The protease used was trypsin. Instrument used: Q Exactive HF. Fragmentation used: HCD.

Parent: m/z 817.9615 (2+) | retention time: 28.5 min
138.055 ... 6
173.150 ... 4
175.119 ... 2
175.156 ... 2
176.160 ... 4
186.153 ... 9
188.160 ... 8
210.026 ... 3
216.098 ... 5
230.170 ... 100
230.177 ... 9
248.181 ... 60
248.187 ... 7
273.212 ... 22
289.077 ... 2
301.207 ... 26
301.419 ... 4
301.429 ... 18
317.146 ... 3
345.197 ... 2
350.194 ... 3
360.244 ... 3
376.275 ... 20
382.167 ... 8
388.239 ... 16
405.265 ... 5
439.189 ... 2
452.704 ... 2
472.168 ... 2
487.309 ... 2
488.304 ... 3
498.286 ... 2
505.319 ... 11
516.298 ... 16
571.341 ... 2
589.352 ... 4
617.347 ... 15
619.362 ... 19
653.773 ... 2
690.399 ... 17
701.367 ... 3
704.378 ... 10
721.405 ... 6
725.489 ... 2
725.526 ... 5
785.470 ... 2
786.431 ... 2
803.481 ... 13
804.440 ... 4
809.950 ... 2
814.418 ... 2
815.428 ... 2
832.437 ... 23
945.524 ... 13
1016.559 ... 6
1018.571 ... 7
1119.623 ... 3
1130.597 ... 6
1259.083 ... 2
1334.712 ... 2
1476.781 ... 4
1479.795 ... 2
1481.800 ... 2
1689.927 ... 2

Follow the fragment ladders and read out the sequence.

A neutral mass of 1633.908 Da follows from the precursor at m/z 817.9615 with charge 2+.

For the y series, read from the C-terminus and start from water plus a proton (19.018):
y1 376.275: +357.257 = K(+229.16)
y2 505.319: +129.044 = E
y3 619.362: +114.043 = N
y4 690.399: +71.037 = A
y5 803.481: +113.082 = L/I
y7 1018.571: +215.090 = possibly N + T, or Q + S
y8 1119.623: +101.052 = T
y10 1334.712: +215.089 = possibly N + T, or Q + S
Mass difference, last y ion to MH+: 300.20 = A with the terminal +229.16

b series read N-terminus first; origin at a proton (1.007):
b1 301.207: +300.200 = A with the terminal +229.16
b2 388.239: +87.032 = S
b3 516.298: +128.059 = Q
b4 617.347: +101.049 = T
b5 704.378: +87.031 = S
b6 832.437: +128.059 = Q
b7 945.524: +113.087 = L/I
b8 1016.559: +71.035 = A
b9 1130.597: +114.038 = N
MH+ - H2O - last b ion: 486.31 = possibly E + K(+229.16)

With a calculated mass of 1633.904 Da, (+229.16)-ASQTSQLANEK(+229.16) is the matched peptide. The masses do not tell L from I, so that choice is not read from the ladders.

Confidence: very high
Annotation: 216.098 SQ internal, 230.170 whole tag, 273.212 a1, 301.207 b1, 317.146 SQT internal, 360.244 a2, 376.275 y1, 388.239 b2, 487.309 y2-H2O, 488.304 a3, 498.286 b3-H2O, 505.319 y2, 516.298 b3, 589.352 a4, 617.347 b4, 619.362 y3, 690.399 y4, 704.378 b5, 785.470 y5-H2O, 803.481 y5, 804.440 a6, 814.418 b6-H2O, 832.437 b6, 945.524 b7, 1016.559 b8, 1018.571 y7, 1119.623 y8, 1130.597 b9, 1334.712 y10